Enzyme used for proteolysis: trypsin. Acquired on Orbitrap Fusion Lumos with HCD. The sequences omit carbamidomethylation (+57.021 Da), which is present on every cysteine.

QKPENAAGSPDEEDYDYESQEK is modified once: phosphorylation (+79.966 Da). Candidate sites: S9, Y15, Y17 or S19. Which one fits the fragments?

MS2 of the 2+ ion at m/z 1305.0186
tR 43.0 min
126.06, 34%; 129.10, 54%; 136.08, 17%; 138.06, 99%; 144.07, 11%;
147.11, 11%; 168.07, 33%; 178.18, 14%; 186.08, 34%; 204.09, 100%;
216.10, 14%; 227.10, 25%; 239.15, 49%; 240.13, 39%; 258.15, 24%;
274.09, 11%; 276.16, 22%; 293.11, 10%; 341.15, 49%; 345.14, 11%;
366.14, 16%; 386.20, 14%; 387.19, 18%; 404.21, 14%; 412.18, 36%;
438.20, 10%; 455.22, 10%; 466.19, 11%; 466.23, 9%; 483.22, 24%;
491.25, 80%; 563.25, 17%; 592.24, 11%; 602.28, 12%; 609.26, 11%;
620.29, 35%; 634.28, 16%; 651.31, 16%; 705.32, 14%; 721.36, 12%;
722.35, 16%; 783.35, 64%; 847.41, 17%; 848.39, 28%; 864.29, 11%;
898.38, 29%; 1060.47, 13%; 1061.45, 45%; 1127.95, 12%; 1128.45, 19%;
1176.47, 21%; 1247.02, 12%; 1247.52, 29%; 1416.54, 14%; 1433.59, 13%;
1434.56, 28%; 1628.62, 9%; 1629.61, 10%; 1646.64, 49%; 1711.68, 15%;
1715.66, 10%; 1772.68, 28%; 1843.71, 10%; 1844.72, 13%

The fragment evidence, y8 at 1061.45, y11 at 1434.56 and y13 at 1646.64, agrees with S9 but not with Y15. Compatible with y6 at 783.35, y8 at 1061.45 and y13 at 1646.64: S9. Not compatible: Y17. The site that agrees with y4 at 491.25, y6 at 783.35 and y13 at 1646.64 is S9 and not S19. The answer is S9, corresponding to QKPENAAGS(ph)PDEEDYDYESQEK.

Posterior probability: 99%
Fragment matches: 147.11 is y1, 276.16 is y2, 404.21 is y3, 491.25 is y4, 620.29 is y5, 783.35 is y6, 898.38 is y7, 1061.45 is y8, 1176.47 is y9, 1434.56 is y11, 1646.64 is y13, 129.10 is y1-H2O, 258.15 is y2-H2O, 386.20 is y3-H2O, 387.19 is y3-NH3, 602.28 is y5-H2O, 1628.62 is y13-H2O, 1629.61 is y13-NH3, 1715.66 is y14-H3PO4, 1772.68 is y15-H3PO4, 1843.71 is y16-H3PO4, 1127.95 is y20-H3PO4++, 239.15 is b2-H2O, 240.13 is b2-NH3, 466.23 is b4-NH3, 651.31 is b6-NH3, 721.36 is b7-H2O, 722.35 is b7-NH3, 1416.54 is b13-NH3, 216.10 is int(SQ), 227.10 is int(PE), 293.11 is int(YE), 341.15 is int(PEN), 345.14 is int(ESQ), 412.18 is int(PENA), 483.22 is int(PENAA), 136.08 is imm(Y), 1128.45 is y20-H3PO4++ 13C, 1844.72 is y16-H3PO4 13C